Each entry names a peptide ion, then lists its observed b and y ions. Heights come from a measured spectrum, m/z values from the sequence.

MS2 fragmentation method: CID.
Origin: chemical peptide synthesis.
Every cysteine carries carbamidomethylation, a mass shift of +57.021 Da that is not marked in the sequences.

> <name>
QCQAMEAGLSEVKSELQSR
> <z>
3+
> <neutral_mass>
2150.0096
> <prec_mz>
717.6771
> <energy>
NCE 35
n	Peak m/z	Relative	ion
1	262.151	1	y2
2	289.096	4	b2
3	390.210	3	y3
4	417.155	1	b3
5	424.235	6	y7++
6	473.769	10	y8++
7	503.294	13	y4
8	538.291	8	y9++
9	581.807	22	y10++
10	619.233	1	b5
11	632.336	8	y5
12	638.349	7	y11++
13	666.859	43	y12++
14	702.378	43	y13++
15	719.368	15	y6
16	748.275	1	b6
17	766.899	100	y14++
18	832.420	94	y15++
19	847.463	14	y7
20	867.938	65	y16++
21	876.334	1	b8
22	881.411	2	b16++
23	931.967	48	y17++
24	946.532	7	y8
25	988.956	1	b18++
26	989.418	3	b9
27	1011.983	2	y18++
28	1075.574	2	y9
29	1076.450	1	b10
30	1162.606	4	y10

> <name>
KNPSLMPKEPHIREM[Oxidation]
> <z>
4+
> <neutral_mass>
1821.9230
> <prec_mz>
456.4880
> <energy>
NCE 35
n	Peak m/z	Relative	ion
1	166.053	2	y1
2	226.102	6	y3++
3	243.145	1	b2
4	351.174	5	y5++
5	384.707	16	b7++
6	399.700	100	y6++
7	420.557	8	b11+++
8	427.230	1	b4
9	428.546	4	y10+++
10	451.197	2	y3
11	495.251	1	y12+++
12	513.276	68	b9++
13	527.602	19	y13+++
14	528.269	12	y8++
15	540.314	17	b5
16	553.300	4	b14+++
17	564.281	12	y4
18	565.617	16	y14+++
19	576.795	32	y9++
20	630.332	2	b11++
21	642.315	5	y10++
22	671.354	7	b6
23	698.857	3	y11++
24	701.340	1	y5
25	742.373	2	y12++
26	798.393	3	y6
27	927.435	1	y7

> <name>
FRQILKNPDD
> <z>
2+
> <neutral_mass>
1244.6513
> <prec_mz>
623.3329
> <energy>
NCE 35
n	Peak m/z	Relative	ion
1	249.072	6	y2
2	304.177	5	b2
3	329.705	1	b5++
4	346.124	77	y3
5	393.753	3	b6++
6	432.235	2	b3
7	450.774	23	b7++
8	460.167	31	y4
9	499.301	9	b8++
10	545.319	12	b4
11	549.799	2	y9++
12	556.814	100	b9++
13	588.262	19	y5
14	658.404	31	b5
15	701.346	7	y6
16	786.498	87	b6
17	814.430	2	y7
18	900.541	95	b7
19	942.489	3	y8